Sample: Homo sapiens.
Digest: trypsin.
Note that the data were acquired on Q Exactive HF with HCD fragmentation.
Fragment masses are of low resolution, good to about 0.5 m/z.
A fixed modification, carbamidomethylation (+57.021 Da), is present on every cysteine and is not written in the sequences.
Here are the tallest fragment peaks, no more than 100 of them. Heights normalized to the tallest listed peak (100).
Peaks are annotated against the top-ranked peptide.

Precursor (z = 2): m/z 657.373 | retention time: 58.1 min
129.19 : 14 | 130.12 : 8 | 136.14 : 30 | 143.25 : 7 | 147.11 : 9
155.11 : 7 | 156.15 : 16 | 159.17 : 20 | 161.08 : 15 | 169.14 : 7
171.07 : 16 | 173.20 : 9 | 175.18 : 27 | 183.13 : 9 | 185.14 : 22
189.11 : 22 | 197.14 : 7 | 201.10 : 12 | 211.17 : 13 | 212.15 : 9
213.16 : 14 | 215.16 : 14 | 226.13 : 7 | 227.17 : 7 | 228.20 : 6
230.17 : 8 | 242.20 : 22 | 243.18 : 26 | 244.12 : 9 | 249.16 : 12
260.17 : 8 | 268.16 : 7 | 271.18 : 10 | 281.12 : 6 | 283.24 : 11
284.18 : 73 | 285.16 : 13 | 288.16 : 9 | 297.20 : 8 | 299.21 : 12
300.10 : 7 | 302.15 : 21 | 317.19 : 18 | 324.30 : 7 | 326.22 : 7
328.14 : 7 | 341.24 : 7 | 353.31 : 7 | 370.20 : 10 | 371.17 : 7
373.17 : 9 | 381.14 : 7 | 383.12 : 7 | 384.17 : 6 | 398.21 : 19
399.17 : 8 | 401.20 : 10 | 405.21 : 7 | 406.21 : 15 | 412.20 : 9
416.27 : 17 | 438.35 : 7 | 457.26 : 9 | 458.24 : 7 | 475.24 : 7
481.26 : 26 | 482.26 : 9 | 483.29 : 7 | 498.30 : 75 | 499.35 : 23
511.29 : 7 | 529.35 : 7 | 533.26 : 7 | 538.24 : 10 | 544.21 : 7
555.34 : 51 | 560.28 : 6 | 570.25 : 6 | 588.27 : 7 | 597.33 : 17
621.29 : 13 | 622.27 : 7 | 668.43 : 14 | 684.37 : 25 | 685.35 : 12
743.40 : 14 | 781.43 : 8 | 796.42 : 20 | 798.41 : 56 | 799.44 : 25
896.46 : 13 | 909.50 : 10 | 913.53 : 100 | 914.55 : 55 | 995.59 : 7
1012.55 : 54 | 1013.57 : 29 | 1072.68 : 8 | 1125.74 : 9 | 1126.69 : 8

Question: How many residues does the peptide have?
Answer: Number of residues: 12.

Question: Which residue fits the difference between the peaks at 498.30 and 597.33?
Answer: The difference is 99.03, which corresponds to valine (V), residue mass 99.07.

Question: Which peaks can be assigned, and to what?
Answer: 161.08 a2+, 171.07 b2-H2O+, 175.18 y1+, 189.11 b2+, 271.18 y2-NH3+, 284.18 b3-H2O+, 288.16 y2+, 302.15 b3+, 373.17 a4+, 383.12 b4-H2O+, 401.20 b4+ or y3+, 457.26 y8++, 481.26 y4-NH3+, 482.26 y4-NH3+ 13C, 498.30 y4+, 499.35 y4+ 13C, 597.33 y5+, 684.37 y6+, 685.35 y6+ 13C, 781.43 y7-NH3+, 798.41 y7+, 799.44 y7+ 13C, 896.46 y8-NH3+ or b9-NH3+, 913.53 y8+, 914.55 y8+ 13C, 995.59 y9-NH3+, 1012.55 y9+, 1013.57 y9+ 13C, 1125.74 y10+, 1126.69 y10+ 13C

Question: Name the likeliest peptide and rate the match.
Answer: TSLVDNSVPLLR
Posterior probability: 99%
Alternatives: none

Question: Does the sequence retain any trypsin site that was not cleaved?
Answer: There are none.